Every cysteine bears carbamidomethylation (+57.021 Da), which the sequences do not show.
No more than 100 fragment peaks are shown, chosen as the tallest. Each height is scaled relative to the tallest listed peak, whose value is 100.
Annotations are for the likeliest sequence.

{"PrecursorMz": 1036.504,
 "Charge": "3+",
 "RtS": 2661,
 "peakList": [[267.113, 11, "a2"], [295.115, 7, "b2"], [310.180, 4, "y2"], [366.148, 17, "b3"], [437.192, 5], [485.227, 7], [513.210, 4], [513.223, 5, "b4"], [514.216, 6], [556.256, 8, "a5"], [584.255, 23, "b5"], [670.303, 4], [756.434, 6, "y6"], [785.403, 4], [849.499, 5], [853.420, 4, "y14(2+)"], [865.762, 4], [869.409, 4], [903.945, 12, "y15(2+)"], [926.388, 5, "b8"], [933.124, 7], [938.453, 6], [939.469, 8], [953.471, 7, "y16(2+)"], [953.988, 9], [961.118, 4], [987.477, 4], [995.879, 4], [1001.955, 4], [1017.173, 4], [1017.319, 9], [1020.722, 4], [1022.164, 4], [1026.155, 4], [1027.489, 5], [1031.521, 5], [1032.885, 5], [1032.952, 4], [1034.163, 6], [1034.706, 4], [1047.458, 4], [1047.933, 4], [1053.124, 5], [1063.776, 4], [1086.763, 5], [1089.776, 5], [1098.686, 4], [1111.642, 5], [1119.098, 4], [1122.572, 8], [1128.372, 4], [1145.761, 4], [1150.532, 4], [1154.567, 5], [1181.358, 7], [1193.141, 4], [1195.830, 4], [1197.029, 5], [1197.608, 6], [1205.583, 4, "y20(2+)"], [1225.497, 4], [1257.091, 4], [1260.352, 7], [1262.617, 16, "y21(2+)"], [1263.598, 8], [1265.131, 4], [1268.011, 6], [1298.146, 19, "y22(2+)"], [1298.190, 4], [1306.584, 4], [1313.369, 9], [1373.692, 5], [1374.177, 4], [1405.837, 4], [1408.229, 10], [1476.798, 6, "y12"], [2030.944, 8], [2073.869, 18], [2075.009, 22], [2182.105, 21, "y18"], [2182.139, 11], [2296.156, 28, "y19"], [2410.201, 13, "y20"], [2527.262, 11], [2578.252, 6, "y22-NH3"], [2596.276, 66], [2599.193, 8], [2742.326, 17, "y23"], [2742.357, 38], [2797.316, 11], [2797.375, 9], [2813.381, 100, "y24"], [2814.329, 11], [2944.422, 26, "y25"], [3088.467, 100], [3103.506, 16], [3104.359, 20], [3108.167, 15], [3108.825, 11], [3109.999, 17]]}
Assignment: YMAFANNNIYVTNDKYDGEKFVSIYK - high
PTMs: none
Calculated monoisotopic mass: 3106.4746 Da
Explained intensity: 34%
Bonds covered: 14 of 25
Precursor neutral mass: 3106.490 Da
Residues the ladder does not order: I9-Y10, N13-D14, K15-K20, F21-I24, Y25-K26

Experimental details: organism=Chryseobacterium nematophagum. Recorded for this sample: material: culture supernatant (secreted proteins); time: overnight culture; extract: TCA precipitation. Peptides were generated by digestion with trypsin. Instrument for these spectra: timsTOF HT.